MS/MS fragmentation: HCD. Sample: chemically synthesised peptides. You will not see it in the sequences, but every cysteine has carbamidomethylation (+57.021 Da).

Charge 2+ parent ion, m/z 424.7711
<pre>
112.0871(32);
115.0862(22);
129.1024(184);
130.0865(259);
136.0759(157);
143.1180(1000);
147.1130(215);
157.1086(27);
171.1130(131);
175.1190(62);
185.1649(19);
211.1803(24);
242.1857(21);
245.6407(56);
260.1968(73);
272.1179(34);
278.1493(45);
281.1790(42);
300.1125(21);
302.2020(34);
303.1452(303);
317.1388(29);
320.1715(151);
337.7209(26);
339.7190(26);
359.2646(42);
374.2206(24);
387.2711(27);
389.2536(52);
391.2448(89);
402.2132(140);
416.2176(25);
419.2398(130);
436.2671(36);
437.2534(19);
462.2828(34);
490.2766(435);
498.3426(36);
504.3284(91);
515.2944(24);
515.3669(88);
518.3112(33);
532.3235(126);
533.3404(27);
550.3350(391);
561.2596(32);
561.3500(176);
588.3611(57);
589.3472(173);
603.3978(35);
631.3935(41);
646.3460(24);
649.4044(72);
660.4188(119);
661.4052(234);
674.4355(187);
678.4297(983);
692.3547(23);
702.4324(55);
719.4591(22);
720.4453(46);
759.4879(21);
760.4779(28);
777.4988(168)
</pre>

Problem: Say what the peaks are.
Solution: 112.0871 immonium R-17; 129.1024 y1-18; 130.0865 y1-17; 136.0759 immonium Y; 143.1180 a2; 147.1130 y1; 171.1130 b2; 242.1857 y2-18; 245.6407 b4^2; 260.1968 y2; 320.1715 int(YR); 339.7190 y5^2; 359.2646 y3; 389.2536 y6^2; 419.2398 int(VYR); 462.2828 a4; 490.2766 b4; 498.3426 y4-17; 515.3669 y4; 518.3112 int(VYRV); 532.3235 int(YRVL); 561.3500 a5; 589.3472 b5; 661.4052 y5-17; 674.4355 a6; 678.4297 y5; 702.4324 b6; 760.4779 y6-17; 777.4988 y6

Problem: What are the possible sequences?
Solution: AVYRVLK
Confidence in the match: very high, 99%
Close rivals: none found

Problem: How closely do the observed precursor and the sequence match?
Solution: Error in ppm: -0.4 (calculated m/z 424.7713).